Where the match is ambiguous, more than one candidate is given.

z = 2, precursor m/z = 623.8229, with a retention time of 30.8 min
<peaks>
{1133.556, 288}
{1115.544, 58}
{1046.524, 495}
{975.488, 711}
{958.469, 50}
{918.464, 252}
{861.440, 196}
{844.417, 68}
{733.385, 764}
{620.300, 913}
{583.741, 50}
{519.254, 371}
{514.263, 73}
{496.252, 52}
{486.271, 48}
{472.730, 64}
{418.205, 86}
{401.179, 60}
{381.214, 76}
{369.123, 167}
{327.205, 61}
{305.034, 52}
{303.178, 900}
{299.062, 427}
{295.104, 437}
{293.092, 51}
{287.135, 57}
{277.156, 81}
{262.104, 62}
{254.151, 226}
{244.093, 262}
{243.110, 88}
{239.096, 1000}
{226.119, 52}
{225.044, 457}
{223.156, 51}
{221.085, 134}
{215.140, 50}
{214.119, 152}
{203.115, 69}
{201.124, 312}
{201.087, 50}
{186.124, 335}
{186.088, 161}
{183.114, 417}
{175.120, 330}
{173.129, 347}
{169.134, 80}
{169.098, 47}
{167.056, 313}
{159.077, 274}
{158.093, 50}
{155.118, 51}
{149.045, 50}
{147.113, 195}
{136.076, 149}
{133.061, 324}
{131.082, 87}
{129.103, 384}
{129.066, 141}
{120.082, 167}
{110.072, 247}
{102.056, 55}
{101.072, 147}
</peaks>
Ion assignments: 175.120 -> y1; 303.178 -> y2; 418.205 -> y3; 519.254 -> y4; 620.300 -> y5; 733.385 -> y6; 861.440 -> y7; 918.464 -> y8; 975.488 -> y9; 1046.524 -> y10; 1133.556 -> y11; 201.124 -> b2; 514.263 -> b6; 158.093 -> y1-NH3; 401.179 -> y3-NH3; 844.417 -> y7-NH3; 958.469 -> y9-NH3; 1115.544 -> y11-H2O; 183.114 -> b2-H2O; 254.151 -> b3-H2O; 496.252 -> b6-H2O; 173.129 -> a2; 486.271 -> a6; 129.066 -> AG internal; 131.082 -> SA-CO internal; 159.077 -> SA internal; 186.088 -> GQ internal; 215.140 -> LT internal; 243.110 -> GGQ internal; 244.093 -> DQ internal; 101.072 -> Q immonium
Putative IDs:
  LSAGGQLTTDQR	confident
Mods: none; Precursor error: -0.1 ppm; Explained intensity: 58%; Cleavages seen: 11 of 11; Species: Homo sapiens; Stretches of unproven order: none

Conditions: Species sampled: Homo sapiens. Sample details: material: bladder tissue; method: LC-MS/MS, Q Exactive HF. The fragments were produced by HCD.